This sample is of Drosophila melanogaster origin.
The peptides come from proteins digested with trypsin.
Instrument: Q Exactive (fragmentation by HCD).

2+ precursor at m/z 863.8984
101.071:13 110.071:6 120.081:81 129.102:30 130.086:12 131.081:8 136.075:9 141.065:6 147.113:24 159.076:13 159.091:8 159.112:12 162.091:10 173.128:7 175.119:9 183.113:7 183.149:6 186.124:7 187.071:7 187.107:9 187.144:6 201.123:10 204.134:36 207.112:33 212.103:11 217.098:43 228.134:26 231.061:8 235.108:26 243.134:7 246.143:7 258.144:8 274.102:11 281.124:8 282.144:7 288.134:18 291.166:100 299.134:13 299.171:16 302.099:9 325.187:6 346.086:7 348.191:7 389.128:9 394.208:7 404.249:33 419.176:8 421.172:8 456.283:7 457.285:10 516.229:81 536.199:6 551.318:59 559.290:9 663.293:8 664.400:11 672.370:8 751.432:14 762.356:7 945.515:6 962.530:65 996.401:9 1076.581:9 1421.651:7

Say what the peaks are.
{"imm F": 120.081, "y1-H2O": 129.102, "y1-NH3": 130.086, "SA-CO internal": 131.081, "SA-H2O internal": 141.065, "y1": 147.113, "SA internal": 159.076, "SI-CO internal": 173.128, "SI-H2O internal": 183.113, "y2-H2O": 186.124, "AD internal": 187.071, "y2-NH3": 187.107, "SI internal": 201.123, "y2": 204.134, "a2": 207.112, "NP internal": 212.103, "b2-H2O": 217.098, "DD internal": 231.061, "b2": 235.108, "ISG internal": 258.144, "SAD internal": 274.102, "PNS-H2O internal": 281.124, "b3-H2O": 288.134, "y3": 291.166, "PNS internal": 299.134, "ADD internal": 302.099, "DDD internal": 346.086, "SIF internal": 348.191, "SADD internal": 389.128, "y4": 404.249, "b4": 421.172, "b5": 536.199, "y5": 551.318, "PNSIF internal": 559.290, "y6": 664.400, "PNSIFI internal": 672.370, "y7": 751.432, "y9": 962.530, "y10": 1076.581, "y13": 1421.651}

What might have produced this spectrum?
* FSADDDNPNSIFISGK [99%]

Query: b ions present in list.
b2, b4 and b5.

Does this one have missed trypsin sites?
No, none.

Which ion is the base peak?
Ion: y3. m/z: 291.166. Corresponds to the last 3 residues (SGK), charge 1+.

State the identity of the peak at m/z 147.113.
m/z 147.113, ion y1, the last residue (K), charge 1+.